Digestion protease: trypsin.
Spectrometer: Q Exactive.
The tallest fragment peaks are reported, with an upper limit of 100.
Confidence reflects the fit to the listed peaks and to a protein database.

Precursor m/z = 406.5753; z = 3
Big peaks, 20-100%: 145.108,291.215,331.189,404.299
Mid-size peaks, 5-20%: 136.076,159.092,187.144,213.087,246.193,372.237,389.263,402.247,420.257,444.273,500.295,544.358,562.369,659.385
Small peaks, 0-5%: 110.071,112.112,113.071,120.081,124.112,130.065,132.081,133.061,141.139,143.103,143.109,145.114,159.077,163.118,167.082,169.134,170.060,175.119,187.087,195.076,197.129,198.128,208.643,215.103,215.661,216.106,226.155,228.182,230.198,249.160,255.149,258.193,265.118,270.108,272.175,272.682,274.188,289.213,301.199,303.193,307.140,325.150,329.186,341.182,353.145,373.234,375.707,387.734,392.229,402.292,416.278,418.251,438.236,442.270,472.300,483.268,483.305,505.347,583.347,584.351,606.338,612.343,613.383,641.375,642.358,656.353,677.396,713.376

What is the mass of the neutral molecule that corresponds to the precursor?
Subtract 1.00728 from the m/z and multiply the result by 3: 1216.704 Da.

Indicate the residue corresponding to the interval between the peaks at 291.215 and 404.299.
Gap of 113.084 observed, consistent with residue mass 113.084 for leucine or isoleucine (L/I).

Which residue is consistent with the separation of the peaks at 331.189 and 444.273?
The match is leucine or isoleucine (L/I): gap 113.084, residue mass 113.084.

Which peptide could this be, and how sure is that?
- [iTRAQ4plex]-WLPN[Deamidated]GTLK[iTRAQ4plex] 0.99

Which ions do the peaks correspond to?
145.11	whole tag
159.08	int GT
159.09	W immonium
213.09	int PN[Deamidated]
270.11	int PN[Deamidated]G
272.68	y4-H2O++
274.19	y1-NH3
291.22	y1
303.19	a1
331.19	b1
404.30	y2
416.28	a2
444.27	b2
505.35	y3
544.36	y4-H2O
562.37	y4
656.35	b4
659.39	y5-H2O
677.40	y5
713.38	b5

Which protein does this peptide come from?
Long-chain-fatty-acid--CoA ligase 1 (Acsl1, P41216), residues 545 to 552 (not unique: other genes encoding it, 1).

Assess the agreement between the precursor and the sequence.
Theoretical m/z 406.5759; mass error -1.5 ppm.

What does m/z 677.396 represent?
m/z 677.396 is due to y5, that is, the last 5 residues (NGTLK), charge 1+.

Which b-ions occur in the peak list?
b1, b2, b4 and b5.